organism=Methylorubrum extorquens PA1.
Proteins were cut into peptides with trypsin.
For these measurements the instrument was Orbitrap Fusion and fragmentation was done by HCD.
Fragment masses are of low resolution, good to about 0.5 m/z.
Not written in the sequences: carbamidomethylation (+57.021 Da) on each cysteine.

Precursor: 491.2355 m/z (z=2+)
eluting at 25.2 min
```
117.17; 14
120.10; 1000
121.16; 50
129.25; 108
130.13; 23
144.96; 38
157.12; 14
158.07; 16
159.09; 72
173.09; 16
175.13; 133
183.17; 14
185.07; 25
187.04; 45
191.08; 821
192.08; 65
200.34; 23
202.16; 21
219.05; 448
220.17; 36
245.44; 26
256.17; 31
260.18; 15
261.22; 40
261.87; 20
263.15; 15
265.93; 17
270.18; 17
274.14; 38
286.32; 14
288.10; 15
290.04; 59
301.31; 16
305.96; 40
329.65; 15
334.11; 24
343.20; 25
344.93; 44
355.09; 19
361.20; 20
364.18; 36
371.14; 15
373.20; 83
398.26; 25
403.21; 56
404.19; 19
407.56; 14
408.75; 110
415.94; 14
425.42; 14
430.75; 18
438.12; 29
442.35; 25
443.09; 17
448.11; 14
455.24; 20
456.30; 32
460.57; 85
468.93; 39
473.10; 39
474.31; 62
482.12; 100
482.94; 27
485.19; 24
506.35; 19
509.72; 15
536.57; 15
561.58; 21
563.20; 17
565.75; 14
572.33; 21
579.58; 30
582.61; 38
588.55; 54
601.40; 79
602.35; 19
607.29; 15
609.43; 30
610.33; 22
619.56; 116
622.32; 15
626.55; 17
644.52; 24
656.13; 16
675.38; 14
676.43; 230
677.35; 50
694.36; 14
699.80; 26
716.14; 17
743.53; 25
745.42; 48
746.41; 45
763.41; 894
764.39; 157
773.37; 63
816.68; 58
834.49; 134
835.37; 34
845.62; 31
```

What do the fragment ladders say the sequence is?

The precursor appears at m/z 491.2355 with charge 2+; its neutral mass is 980.456 Da.

y fragments, read from the C-terminus, starting with one water and one proton (19.018):
y1 175.13: +156.11 = R
y2 290.04: +114.91 = D
y3 403.21: +113.17 = L/I
y5 619.56: +216.35 = possibly D + T, or E + S (order not shown)
y6 676.43: +56.87 = G
y7 763.41: +86.98 = S
y8 834.49: +71.08 = A
From the final y ion to the full peptide (MH+): 146.97 = F

These singly charged ions give only part of the sequence: FASG[216.35 Da]LDR. Any L could be I.

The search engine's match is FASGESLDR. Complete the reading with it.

216.35: ES, 216.075 by calculation
Its calculated mass is 980.456 Da, and the precursor gives 980.456.

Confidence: 0.99
Annotated peaks: y1 175.13, y2 290.04, y3 403.21, y5 619.56, y6 676.43, y7 763.41, y8 834.49, b2 219.05, y5-18 601.40, y7-18 745.42, y7-18^2 373.20, y8-18^2 408.75, b5-18 474.31, a2 191.08, precursor-18^2 482.12, y3 13C 404.19, y6 13C 677.35, y7 13C 764.39, y8 13C 835.37